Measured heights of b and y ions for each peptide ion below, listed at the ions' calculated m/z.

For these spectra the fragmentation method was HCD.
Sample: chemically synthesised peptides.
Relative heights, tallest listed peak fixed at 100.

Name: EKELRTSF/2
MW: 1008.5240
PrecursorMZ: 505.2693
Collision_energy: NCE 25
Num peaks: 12
166.0863 22 y1
253.1183 11 y2
258.1448 7 b2
354.1660 4 y3
387.1874 8 b3
422.7298 15 b7²⁺
440.7480 29 y7²⁺
510.2671 19 y4
623.3511 36 y5
656.3726 3 b5
752.3937 100 y6
844.4523 5 b7

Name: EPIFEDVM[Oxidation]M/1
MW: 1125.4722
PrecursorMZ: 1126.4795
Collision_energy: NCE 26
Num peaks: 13
297.0937 54 y2
340.1867 8 b3
396.1621 30 y3
487.2551 29 b4
511.1891 14 y4
616.2977 29 b5
640.2317 22 y5
731.3246 46 b6
787.3001 52 y6
830.3931 100 b7
900.3842 7 y7
977.4285 41 b8
997.4369 7 y8

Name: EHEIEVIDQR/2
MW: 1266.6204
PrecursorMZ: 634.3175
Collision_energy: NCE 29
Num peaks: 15
175.1190 9 y1
267.1088 68 b2
303.1775 100 y2
396.1514 56 b3
418.2045 15 y3
509.2354 16 b4
531.2885 18 y4
569.7962 31 y9²⁺
630.3569 34 y5
638.2780 12 b5
737.3464 9 b6
759.3995 69 y6
872.4836 66 y7
965.4575 7 b8
1001.5262 84 y8

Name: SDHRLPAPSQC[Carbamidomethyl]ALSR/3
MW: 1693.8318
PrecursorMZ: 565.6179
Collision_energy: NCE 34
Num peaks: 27
175.1190 24 y1
203.0663 4 b2
248.6168 8 b4²⁺
262.1510 19 y2
303.6550 3 y5²⁺
305.1588 31 b5²⁺
353.6852 26 b6²⁺
375.2350 11 y3
389.2037 47 b7²⁺
437.7301 12 b8²⁺
446.2722 44 y4
459.7267 53 y8²⁺
481.2462 7 b9²⁺
496.2263 30 b4
545.2755 8 b10²⁺
606.3028 80 y5
609.3104 49 b5
678.3643 18 y12²⁺
706.3631 3 b6
734.3614 49 y6
746.8937 21 y13²⁺
777.4002 100 b7
821.3934 88 y7
918.4462 85 y8
961.4850 4 b9
989.4833 13 y9
1086.5360 8 y10

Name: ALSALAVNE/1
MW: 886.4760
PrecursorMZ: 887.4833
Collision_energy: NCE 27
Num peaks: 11
185.1284 8 b2
262.1034 21 y2
272.1605 22 b3
343.1976 60 b4
361.1718 8 y3
432.2089 8 y4
456.2816 43 b5
527.3188 100 b6
545.2930 7 y5
626.3872 35 b7
740.4301 5 b8

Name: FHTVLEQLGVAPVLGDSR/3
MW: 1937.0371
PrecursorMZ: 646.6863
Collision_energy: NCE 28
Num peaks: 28
175.1190 1 y1
243.1290 3 b4²⁺
262.1510 14 y2
285.1346 2 b2
364.1923 4 b6²⁺
372.2060 36 y7²⁺
407.7245 10 y8²⁺
428.2216 5 b7²⁺
434.1994 12 y4
484.7636 5 b8²⁺
485.2507 4 b4
513.2744 17 b9²⁺
547.2834 18 y5
562.8086 5 b10²⁺
598.3348 10 b5
646.3519 41 y6
646.8535 20 b12²⁺
727.3774 9 b6
743.4046 100 y7
814.4418 29 y8
855.4359 23 b7
913.5101 7 y9
968.5200 8 b8
970.5316 19 y10
1025.5415 36 b9
1083.6157 3 y11
1124.6099 11 b10
1195.6470 10 b11

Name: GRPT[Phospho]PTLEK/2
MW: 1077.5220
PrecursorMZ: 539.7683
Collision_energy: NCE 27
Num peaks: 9
147.1128 43 y1
214.1299 38 b2
276.1554 25 y2
389.2395 11 y3
492.1966 30 b4
587.3399 100 y5
803.3811 11 b7
865.4067 36 y7
932.4237 32 b8